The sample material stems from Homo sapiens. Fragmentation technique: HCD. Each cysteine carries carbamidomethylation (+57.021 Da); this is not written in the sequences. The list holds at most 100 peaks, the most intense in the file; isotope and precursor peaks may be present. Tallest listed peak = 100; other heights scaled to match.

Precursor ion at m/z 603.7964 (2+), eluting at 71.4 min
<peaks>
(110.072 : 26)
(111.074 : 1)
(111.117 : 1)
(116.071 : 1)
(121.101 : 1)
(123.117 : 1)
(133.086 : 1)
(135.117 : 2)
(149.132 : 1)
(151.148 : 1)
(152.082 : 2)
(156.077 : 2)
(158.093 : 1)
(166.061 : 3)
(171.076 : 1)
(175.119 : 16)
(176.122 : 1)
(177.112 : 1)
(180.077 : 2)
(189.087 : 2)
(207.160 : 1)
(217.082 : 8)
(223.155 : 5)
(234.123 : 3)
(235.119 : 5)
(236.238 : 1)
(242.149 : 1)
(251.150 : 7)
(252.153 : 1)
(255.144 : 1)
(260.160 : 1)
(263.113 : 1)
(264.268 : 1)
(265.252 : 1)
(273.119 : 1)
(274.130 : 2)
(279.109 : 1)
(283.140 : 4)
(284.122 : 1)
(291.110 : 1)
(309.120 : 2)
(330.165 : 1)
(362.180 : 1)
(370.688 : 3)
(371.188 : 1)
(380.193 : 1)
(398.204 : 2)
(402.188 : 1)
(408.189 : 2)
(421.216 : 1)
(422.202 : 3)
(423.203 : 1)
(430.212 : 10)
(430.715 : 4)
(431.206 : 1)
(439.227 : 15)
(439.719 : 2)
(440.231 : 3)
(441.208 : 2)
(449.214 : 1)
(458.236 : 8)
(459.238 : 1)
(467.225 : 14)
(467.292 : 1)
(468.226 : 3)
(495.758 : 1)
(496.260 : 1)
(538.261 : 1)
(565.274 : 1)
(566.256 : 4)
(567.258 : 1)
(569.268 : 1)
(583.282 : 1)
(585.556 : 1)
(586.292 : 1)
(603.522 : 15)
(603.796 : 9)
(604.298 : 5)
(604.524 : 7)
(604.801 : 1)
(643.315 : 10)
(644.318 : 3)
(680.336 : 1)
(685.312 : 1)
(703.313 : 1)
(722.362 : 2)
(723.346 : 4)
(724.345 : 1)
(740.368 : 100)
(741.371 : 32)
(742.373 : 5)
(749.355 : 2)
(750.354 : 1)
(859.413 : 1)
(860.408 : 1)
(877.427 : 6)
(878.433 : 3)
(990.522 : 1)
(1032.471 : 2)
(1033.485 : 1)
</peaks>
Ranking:
1. SEIHPGQPADR, probability 99%
Modified residues: none
Molecular formula: C50H79N17O18
Theoretical neutral mass: 1205.5789 Da
Precursor error: -0.5 ppm
Backbone bonds with an ion: 7 of 10
Protein: Golgi-associated PDZ and coiled-coil motif-containing protein (GOPC, Q9HD26)
Location: 316-326
Precursor neutral mass: 1205.578 Da
Fragment assignments: 175.119 [y1] | 458.236 [y4] | 586.292 [y5] | 643.315 [y6] | 740.368 [y7] | 370.688 [y7++] | 877.427 [y8] | 495.758 [y9++] | 217.082 [b2] | 330.165 [b3] | 467.225 [b4] | 749.355 [b7] | 1032.471 [b10] | 158.093 [y1-NH3] | 273.119 [y2-NH3] | 441.208 [y4-NH3] | 569.268 [y5-NH3] | 722.362 [y7-H2O] | 723.346 [y7-NH3] | 859.413 [y8-H2O] | 430.212 [y8-H2O++] | 449.214 [b4-H2O] | 189.087 [a2] | 439.227 [a4] | 603.796 [precursor++] | 223.155 [internal-IH-CO] | 235.119 [internal-HP] | 251.150 [internal-IH] | 283.140 [internal-PGQ] | 284.122 [internal-PAD] | 362.180 [internal-EIH-H2O] | 380.193 [internal-EIH] | 566.256 [internal-PGQPAD] | 110.072 [imm H] | 111.074 [imm H 13C] | 176.122 [y1 13C] | 252.153 [internal-IH 13C] | 371.188 [y7++ 13C] | 430.715 [y8-H2O++ 13C] | 440.231 [a4 13C] | 459.238 [y4 13C] | 468.226 [b4 13C] | 496.260 [y9++ 13C] | 567.258 [internal-PGQPAD 13C] | 604.298 [precursor++ 13C] | 604.801 [precursor++ 13C2] | 644.318 [y6 13C] | 724.345 [y7-NH3 13C] | 741.371 [y7 13C] | 742.373 [y7 13C2] | 750.354 [b7 13C] | 878.433 [y8 13C]